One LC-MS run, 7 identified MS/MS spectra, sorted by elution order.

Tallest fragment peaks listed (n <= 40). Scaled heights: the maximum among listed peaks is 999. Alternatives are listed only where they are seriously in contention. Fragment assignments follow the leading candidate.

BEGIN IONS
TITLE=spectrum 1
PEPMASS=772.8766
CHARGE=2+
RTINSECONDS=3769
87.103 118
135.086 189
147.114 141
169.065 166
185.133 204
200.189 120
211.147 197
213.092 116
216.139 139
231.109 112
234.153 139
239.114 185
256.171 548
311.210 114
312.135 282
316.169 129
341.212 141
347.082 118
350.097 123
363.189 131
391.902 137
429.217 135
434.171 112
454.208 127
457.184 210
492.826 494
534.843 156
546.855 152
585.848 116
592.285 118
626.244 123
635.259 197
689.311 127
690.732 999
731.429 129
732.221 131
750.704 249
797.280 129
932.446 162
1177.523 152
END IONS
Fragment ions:
147.114  y1
234.153  y2
363.189  y3
689.311  y6
256.171  b3
216.139  y2-H2O
Ranking:
1. AALIWEGDNPDESK (90%)
Precursor error: +15.0 ppm
Matched intensity: 16%

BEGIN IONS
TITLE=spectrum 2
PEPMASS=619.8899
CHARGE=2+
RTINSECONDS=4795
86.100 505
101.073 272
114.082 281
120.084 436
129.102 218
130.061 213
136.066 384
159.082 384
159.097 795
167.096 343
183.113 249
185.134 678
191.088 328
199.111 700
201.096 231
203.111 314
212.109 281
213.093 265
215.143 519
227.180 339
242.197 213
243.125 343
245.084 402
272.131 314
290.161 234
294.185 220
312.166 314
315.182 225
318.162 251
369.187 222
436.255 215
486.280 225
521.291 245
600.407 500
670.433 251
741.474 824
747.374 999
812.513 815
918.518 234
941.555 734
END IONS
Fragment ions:
670.433  y6
741.474  y7
812.513  y8
941.555  y9
185.134  b2
272.131  int(EAA)
86.100  immonium L/I
Ranking:
1. ALLEAAAPTIIR (90%)
Precursor error: +20.8 ppm
Matched intensity: 27%

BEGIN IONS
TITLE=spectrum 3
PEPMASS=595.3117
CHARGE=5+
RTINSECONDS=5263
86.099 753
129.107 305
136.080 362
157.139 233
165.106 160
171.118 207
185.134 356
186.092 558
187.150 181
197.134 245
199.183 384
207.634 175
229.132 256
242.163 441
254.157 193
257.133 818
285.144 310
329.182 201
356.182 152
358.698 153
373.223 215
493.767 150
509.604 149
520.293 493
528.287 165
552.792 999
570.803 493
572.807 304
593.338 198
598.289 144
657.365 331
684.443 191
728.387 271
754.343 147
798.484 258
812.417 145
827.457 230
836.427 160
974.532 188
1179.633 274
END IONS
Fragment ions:
373.223  y3
520.293  y4
657.365  y5
329.182  y5++
728.387  y6
827.457  y7
974.532  y8
185.134  b2
356.182  y6-NH3++
528.287  y9-H2O++
157.139  a2
86.099  immonium L/I
Ranking:
1. LAGQIGEYFKENPHEEGVFVAHFPTR (90%)
Precursor error: +20.3 ppm
Matched intensity: 30%

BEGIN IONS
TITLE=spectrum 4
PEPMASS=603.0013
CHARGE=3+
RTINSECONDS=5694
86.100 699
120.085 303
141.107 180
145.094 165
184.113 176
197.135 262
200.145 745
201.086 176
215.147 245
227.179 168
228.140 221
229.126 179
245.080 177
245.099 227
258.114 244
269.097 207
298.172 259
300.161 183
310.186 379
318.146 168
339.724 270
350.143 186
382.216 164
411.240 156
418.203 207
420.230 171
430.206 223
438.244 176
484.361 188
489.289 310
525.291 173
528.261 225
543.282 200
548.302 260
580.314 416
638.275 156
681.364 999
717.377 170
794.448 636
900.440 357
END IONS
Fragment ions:
310.186  y2
438.244  y3
580.314  y5
681.364  y6
794.448  y7
228.140  b2
900.440  b9
420.230  y3-H2O
717.377  y14-H2O++
200.145  a2
300.161  int(ELG)
86.100  immonium L/I
Ranking:
1. NIQTSELGGLLTAAQYK (90%)
Precursor error: +16.4 ppm
Matched intensity: 47%

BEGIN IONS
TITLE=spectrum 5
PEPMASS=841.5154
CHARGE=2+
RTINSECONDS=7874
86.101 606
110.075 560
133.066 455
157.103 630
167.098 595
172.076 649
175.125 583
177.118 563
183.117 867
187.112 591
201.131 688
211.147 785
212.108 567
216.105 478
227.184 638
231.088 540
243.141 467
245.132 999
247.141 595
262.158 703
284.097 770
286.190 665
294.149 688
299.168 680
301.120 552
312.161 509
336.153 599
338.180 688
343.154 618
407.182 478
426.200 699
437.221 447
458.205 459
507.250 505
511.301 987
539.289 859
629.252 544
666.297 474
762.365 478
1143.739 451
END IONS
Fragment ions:
175.125  y1
1143.739  y10
312.161  b3
426.200  b4
539.289  b5
294.149  b3-H2O
183.117  a2
511.301  a5
Ranking:
1. [Gln->pyro-Glu]-QVTNIITVLKPFGIR (90%)
Precursor error: +14.0 ppm
Matched intensity: 23%

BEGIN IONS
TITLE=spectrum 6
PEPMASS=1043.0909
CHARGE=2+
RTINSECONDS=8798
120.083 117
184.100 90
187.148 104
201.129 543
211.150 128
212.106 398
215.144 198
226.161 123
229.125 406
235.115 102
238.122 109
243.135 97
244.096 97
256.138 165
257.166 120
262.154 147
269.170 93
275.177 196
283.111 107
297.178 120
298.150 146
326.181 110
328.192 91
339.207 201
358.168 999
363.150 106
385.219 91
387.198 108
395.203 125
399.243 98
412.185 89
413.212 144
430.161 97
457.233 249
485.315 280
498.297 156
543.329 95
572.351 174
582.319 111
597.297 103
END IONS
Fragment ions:
275.177  y2
485.315  y4
572.351  y5
229.125  b2
358.168  b3
457.233  b4
257.166  y2-H2O
201.129  a2
187.148  int(TI-CO)
211.150  int(IP)
215.144  int(TI)
235.115  int(FS)
243.135  int(IE)
326.181  int(PID)
339.207  int(PIQ)
413.212  int(PIDS)
120.083  immonium F
Ranking:
1. DIEVLGTIPIDSIFSPIQK (90%)
Precursor error: +12.8 ppm
Matched intensity: 59%

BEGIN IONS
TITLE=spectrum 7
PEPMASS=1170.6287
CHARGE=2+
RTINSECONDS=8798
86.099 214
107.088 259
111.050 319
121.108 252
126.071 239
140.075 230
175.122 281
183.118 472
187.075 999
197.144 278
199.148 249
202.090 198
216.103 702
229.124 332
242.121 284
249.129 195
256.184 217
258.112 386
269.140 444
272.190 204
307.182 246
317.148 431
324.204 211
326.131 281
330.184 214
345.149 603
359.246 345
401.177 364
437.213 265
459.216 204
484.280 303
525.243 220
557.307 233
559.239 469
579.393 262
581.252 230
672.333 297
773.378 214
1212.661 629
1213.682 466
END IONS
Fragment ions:
175.122  y1
359.246  y3
1212.661  y11
216.103  b3
345.149  b4
559.239  b6
672.333  b7
773.378  b8
317.148  a4
258.112  int(AGE)
401.177  int(GEVD)
459.216  int(DITE)
86.099  immonium L/I
1213.682  y11 13C
Ranking:
1. SAGEVDITEILPTIAEINDAIR (90%)
Precursor error: +8.9 ppm
Matched intensity: 42%

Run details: Recorded for this sample: organism: Leptospira biflexa; strain: serovar Patoc strain Patoc 1 (Paris); fraction: gel section 9. Peptides were generated by digestion with trypsin. Which instrument? Q Exactive.